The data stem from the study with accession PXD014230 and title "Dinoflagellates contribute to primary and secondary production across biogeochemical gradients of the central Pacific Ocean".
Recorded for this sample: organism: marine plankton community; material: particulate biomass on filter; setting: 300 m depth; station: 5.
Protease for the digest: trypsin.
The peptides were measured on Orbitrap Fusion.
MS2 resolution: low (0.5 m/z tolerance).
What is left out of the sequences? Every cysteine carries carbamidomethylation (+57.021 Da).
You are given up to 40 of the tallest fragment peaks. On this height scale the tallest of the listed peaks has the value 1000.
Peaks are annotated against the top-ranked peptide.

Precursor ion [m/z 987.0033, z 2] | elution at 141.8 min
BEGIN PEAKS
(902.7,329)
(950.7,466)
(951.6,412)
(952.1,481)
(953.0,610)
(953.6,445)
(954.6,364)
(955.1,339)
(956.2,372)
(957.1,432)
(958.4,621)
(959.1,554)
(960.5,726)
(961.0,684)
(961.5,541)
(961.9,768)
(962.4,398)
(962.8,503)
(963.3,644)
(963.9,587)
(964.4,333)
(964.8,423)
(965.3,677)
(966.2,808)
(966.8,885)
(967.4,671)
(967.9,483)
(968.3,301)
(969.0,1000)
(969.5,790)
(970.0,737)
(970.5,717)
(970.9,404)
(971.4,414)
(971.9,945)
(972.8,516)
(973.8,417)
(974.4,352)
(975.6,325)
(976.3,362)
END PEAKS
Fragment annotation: no ion series assigned
Rank 1: not identified
Neutral mass: 1971.992 Da